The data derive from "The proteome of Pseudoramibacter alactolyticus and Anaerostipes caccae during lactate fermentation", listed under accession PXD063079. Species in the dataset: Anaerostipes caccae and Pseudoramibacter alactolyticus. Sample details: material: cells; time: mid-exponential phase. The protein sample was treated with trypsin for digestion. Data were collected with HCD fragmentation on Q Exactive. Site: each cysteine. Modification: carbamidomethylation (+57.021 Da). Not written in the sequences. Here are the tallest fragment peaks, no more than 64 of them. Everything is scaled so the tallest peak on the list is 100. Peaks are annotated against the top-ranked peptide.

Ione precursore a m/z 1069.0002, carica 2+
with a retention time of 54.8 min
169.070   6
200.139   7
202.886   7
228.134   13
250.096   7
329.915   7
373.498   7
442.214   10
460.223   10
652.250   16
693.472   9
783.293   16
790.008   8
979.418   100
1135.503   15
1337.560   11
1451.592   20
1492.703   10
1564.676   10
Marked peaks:
652.250 → y5+
783.293 → y6+
979.418 → y8+
1135.503 → y10+
1337.560 → y12+
1451.592 → y13+
1564.676 → y14+
228.134 → b2+
460.223 → b4+
442.214 → b4-H2O+
200.139 → a2+
Best candidate: NIMTLLNDSGVPVMCCGQK [high]
Modifications: only the fixed ones
Molecular formula: C87H149N25O29S4
Error: +1.1 ppm
Share of listed intensity explained: 79%
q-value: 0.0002
Source protein: Superoxide reductase (ANACAC_00994, B0MBH3)
Position in protein: 11-29
Taxon: Anaerostipes caccae
Observed mass: 2135.986 Da